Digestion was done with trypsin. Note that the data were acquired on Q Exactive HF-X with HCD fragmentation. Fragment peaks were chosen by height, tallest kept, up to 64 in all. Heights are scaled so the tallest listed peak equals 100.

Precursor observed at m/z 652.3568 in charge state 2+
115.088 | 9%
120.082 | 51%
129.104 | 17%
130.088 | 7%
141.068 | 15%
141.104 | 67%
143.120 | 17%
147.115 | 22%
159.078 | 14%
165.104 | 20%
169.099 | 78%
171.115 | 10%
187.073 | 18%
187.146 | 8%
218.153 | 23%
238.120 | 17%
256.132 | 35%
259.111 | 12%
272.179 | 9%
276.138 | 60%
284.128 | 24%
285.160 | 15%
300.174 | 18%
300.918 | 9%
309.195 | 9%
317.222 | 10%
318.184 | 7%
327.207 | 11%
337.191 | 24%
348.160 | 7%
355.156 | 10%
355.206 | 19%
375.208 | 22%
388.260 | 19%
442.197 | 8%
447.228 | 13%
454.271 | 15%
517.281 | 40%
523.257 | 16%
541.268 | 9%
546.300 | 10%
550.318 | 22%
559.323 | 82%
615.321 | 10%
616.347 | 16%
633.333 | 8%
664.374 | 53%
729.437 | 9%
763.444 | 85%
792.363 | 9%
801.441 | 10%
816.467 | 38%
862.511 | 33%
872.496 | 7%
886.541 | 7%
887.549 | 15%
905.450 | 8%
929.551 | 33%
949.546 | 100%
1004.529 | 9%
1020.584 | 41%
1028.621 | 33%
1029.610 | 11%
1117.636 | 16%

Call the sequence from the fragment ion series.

The uncharged mass of the precursor at m/z 652.3568 (2+) is 1302.699 Da.

y series, C-terminal residue first, counted from water plus a proton (19.018):
y1 147.115: +128.097 = K
y2 218.153: +71.038 = A
y3 317.222: +99.069 = V
y4 388.260: +71.038 = A
y6 664.374: +276.114 = perhaps E + F (order unknown)
y7 763.444: +99.070 = V
y8 862.511: +99.067 = V
y9 949.546: +87.035 = S
y10 1020.584: +71.038 = A
y11 1117.636: +97.052 = P
Whole peptide (MH+) minus the last y ion: 186.07 = perhaps W, or A + D, or E + G (order unknown)

b-ion series, N-terminus onward, starting at 1.007 (a proton):
b? 187.073: +186.066 = perhaps W, or A + D, or E + G (order unknown)
b? 284.128: +97.055 = P
b? 442.197: +158.069 = perhaps A + S, or G + T (order unknown)
b? 541.268: +99.071 = V

What the steps support is [186.066]PASVV[276.114]AVAK; they leave the rest open.

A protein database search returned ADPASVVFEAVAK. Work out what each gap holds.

Gap 186.066 -> AD (186.064)
Gap 276.114 -> FE (276.111)
Its calculated mass is 1302.682 Da, and the precursor gives 1302.699.

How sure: 99%
Ion assignments: 120.082 -> immonium F, 129.104 -> y1-H2O, 130.088 -> y1-NH3, 141.104 -> int(PA-CO), 143.120 -> int(AV-CO), 147.115 -> y1, 159.078 -> a2, 169.099 -> int(PA), 171.115 -> int(AV), 187.073 -> b2, 218.153 -> y2, 256.132 -> a3, 284.128 -> b3, 317.222 -> y3, 348.160 -> int(FEA), 388.260 -> y4, 442.197 -> b5, 447.228 -> int(VFEA), 454.271 -> int(PASVV), 523.257 -> b6-H2O, 541.268 -> b6, 550.318 -> y11-H2O++, 559.323 -> y11++, 664.374 -> y6, 763.444 -> y7, 862.511 -> y8, 949.546 -> y9, 1020.584 -> y10, 1117.636 -> y11